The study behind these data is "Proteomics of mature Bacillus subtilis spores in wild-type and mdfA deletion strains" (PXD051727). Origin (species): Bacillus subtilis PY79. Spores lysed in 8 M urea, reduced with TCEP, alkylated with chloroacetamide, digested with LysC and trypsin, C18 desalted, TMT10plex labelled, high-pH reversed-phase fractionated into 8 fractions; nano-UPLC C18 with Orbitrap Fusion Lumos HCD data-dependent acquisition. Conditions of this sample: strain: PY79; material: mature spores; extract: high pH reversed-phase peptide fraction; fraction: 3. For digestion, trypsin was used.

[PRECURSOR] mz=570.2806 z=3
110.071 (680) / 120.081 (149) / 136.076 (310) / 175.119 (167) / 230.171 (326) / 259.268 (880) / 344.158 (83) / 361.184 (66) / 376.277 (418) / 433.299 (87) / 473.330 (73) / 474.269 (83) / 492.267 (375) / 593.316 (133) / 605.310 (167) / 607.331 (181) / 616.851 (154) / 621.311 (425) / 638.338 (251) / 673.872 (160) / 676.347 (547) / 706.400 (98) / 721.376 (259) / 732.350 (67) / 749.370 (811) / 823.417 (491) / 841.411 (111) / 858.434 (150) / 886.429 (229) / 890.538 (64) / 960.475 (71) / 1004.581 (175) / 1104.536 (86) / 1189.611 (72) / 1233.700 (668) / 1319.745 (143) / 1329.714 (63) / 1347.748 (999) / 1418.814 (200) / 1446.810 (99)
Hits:
* [TMT6plex]-FDEQHFAMIGER	0.99
Chemical formula: C73[13C]4H114N19[15N]O22S; Calculated mass: 1707.8242 Da; Matched intensity: 51%; Cleavages seen: 9 of 11; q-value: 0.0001; Protein: Ribonuclease R (rnr, O32231); Residues: 667-678; Residues whose order the peaks leave open: F1-D2, G10-E11
Marked peaks:
110.071  Imm-H
120.081  Imm-F
175.119  y1
230.171  tag ion
344.158  y3-NH3
361.184  y3
474.269  y4
492.267  b2
593.316  a3
605.310  y5
621.311  b3
676.347  y6
721.376  a4
732.350  b4-NH3
749.370  b4
823.417  y7
858.434  a5
886.429  b5
960.475  y8
1104.536  b7